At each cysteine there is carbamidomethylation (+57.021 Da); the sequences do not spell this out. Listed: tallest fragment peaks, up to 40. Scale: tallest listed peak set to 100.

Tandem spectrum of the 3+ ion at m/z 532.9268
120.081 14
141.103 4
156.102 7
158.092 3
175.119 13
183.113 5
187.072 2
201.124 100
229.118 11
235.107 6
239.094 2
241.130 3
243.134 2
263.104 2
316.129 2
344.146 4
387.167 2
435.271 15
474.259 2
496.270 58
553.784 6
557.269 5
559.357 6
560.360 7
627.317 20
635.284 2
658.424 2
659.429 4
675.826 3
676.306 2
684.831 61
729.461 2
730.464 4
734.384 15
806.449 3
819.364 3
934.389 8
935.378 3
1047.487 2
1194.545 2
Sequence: DIDFDTRPSDLFR, near certain, 99%
Calculated monoisotopic mass: 1595.7580 Da
Explained intensity: 79%
Source protein: Amidohydrolase-related domain-containing protein (FRAAL3131, Q0RL30)
Precursor neutral mass: 1595.759 Da
Order not shown by the fragments: D1-I2, T6-R7, P8-D10, L11-F12
Ions assigned: 120.081 -> imm F; 158.092 -> y1-NH3; 175.119 -> y1; 201.124 -> a2; 229.118 -> b2; 235.107 -> int. DF-CO; 263.104 -> int. DF; 344.146 -> b3; 435.271 -> y3; 496.270 -> y8++; 553.784 -> y9++; 627.317 -> y10++; 675.826 -> y11-H2O++; 684.831 -> y11++; 734.384 -> y6

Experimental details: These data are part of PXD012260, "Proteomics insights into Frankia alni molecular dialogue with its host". Species sampled: Frankia alni ACN14a. Conditions of this sample: strain: ACN14a. The proteins were cleaved with trypsin. Instrument: Q Exactive.